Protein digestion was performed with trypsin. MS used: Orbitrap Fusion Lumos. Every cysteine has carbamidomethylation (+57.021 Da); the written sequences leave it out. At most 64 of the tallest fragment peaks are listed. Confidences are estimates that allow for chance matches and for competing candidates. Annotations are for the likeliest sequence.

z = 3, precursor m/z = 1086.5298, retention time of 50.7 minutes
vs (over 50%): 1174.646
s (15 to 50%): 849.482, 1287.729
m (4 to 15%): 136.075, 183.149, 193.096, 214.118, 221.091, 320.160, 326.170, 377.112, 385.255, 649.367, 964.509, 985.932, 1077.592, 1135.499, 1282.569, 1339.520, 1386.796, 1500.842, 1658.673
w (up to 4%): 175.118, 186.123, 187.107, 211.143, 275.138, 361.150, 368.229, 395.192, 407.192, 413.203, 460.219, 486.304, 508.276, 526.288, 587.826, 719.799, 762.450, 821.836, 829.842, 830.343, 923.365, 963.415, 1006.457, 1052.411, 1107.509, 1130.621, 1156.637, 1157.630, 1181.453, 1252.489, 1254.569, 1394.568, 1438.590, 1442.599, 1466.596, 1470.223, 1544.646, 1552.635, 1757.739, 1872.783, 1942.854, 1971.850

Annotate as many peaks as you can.
175.118 = y1; 385.255 = y3; 486.304 = y4; 649.367 = y5; 762.450 = y6; 849.482 = y7; 964.509 = y8; 1077.592 = y9; 1174.646 = y10; 587.826 = y10^2+; 1287.729 = y11; 1386.796 = y12; 1500.842 = y13; 221.091 = b2; 320.160 = b3; 407.192 = b4; 1006.457 = b9; 1135.499 = b10; 1282.569 = b11; 1442.599 = b12; 1658.673 = b14; 829.842 = b14^2+; 1757.739 = b15; 985.932 = b17^2+; 368.229 = y3-NH3; 1156.637 = y10-H2O; 460.219 = b5-H2O; 193.096 = a2; 1107.509 = a10; 1254.569 = a11; 183.149 = int LP-CO; 186.123 = int VN-CO; 187.107 = int VS; 211.143 = int LP; 214.118 = int VN; 326.170 = int PID; 377.112 = int CTD; 413.203 = int PIDS; 526.288 = int PIDSI; 136.075 = imm(Y); 830.343 = b14^2+ iso1; 1157.630 = y10-H2O iso1

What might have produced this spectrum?
GYVSAEENREFCTDVNVLPIDSIYTPIR, probability 99%

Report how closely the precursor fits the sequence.
The calculated value is m/z 1086.5310, and the resulting error is -1.1 ppm.

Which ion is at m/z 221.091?
The ion at m/z 221.091 is b2, corresponding to the first 2 residues (GY), charge 1+.

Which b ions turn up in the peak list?
b2, b3, b4, b9, b10, b11, b12, b14, b15 and b17.